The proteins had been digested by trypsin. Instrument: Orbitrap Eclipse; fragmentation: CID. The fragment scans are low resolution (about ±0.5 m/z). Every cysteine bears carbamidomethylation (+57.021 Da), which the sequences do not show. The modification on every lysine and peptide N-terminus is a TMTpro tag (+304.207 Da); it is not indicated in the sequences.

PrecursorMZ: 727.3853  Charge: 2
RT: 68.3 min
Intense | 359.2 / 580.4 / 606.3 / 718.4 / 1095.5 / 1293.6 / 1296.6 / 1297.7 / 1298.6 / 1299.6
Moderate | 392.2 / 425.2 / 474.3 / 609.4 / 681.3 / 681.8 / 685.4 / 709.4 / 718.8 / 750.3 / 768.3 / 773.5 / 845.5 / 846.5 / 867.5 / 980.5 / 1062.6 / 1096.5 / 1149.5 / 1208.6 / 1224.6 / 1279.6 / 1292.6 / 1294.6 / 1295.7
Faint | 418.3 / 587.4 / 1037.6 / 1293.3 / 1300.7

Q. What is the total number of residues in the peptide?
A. 10 residues in total.

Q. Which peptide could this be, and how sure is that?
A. SCESVLDLAR
Match confidence: confident, 99%
Alternative assignments: none

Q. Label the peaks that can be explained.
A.
| m/z | ion |
|---|---|
| 359.2 | y3 |
| 392.2 | b1 |
| 474.3 | y4 |
| 587.4 | y5 |
| 681.3 | b3 |
| 718.4 | precursor-18(2+) |
| 750.3 | b4-18 |
| 768.3 | b4 |
| 773.5 | y7 |
| 867.5 | b5 |
| 980.5 | b6 |
| 1062.6 | y9 |
| 1095.5 | b7 |
| 1096.5 | b7 isotope |
| 1208.6 | b8 |
| 1279.6 | b9 |

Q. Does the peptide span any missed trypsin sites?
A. Missed cleavages: none.

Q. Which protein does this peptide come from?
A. Glycerol-3-phosphate dehydrogenase [NAD(P)+] (gpsA, A0A291QH40), residues 294 to 303.